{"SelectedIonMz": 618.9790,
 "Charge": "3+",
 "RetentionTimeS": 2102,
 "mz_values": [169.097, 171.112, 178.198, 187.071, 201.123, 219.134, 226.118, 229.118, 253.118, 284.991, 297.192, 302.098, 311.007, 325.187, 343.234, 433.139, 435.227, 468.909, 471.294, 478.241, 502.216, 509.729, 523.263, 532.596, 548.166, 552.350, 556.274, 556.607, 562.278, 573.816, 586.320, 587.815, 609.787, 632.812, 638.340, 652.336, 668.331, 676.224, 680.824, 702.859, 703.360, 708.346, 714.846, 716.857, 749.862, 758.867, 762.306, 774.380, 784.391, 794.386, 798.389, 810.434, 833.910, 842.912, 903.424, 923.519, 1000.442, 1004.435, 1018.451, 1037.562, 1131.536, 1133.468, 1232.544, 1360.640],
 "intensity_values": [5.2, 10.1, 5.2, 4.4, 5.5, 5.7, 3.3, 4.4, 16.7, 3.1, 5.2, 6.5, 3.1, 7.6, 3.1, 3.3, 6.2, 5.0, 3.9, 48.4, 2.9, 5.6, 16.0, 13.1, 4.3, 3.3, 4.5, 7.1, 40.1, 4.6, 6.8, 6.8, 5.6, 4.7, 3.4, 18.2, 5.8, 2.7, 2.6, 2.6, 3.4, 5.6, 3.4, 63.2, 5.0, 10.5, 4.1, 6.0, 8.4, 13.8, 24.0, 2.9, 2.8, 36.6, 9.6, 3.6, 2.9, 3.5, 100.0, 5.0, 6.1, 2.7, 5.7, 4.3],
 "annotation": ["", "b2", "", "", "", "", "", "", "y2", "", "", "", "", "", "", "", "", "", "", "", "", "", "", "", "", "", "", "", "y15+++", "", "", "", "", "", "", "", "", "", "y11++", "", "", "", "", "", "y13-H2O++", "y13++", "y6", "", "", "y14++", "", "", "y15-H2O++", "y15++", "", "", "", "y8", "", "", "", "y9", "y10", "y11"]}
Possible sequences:
- AVPAGVKVEEINHEEYA (prob. 0.99)
Modifications: none; Precursor mass error: -0.4 ppm; Intensity explained: 24%; Bond coverage: 9 of 16; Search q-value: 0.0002; Protein: Plastocyanin (LOC112274486, A9RT82); Order not fixed by the main ion series: A1-V2, G5-V6, E10-I11, N12-E15, Y16-A17

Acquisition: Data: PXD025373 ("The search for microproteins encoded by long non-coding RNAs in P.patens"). The sample was obtained from Physcomitrium patens. Sample details: material: gametophore; extract: endogenous peptides. Digestion enzyme: none used. Instrument and fragmentation method: Q Exactive HF, HCD.